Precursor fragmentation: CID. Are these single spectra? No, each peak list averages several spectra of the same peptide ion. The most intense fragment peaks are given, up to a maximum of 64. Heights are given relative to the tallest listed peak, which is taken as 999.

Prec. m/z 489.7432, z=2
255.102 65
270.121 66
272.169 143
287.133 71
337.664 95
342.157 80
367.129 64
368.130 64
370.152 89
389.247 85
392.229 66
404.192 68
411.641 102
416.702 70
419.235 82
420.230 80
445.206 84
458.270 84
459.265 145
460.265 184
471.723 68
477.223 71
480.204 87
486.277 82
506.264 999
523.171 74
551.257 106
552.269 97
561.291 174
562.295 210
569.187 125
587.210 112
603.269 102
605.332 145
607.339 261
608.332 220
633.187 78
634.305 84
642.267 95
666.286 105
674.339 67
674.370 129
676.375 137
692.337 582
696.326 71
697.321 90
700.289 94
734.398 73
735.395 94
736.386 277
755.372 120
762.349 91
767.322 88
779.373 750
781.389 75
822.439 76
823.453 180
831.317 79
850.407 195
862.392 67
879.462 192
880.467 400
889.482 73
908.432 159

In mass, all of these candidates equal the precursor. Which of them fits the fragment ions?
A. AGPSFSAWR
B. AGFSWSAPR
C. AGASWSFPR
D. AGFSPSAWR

Choose C, AGASWSFPR.

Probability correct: 0.99
Fragment annotation: y2 272.169 | b4 287.133 | y5-18^2+ 337.664 | y7-18^2+ 416.702 | y3 419.235 | y8-18^2+ 445.206 | y4 506.264 | y5-18 674.339 | y5 692.337 | y6-17 762.349 | y6 779.373 | y7 850.407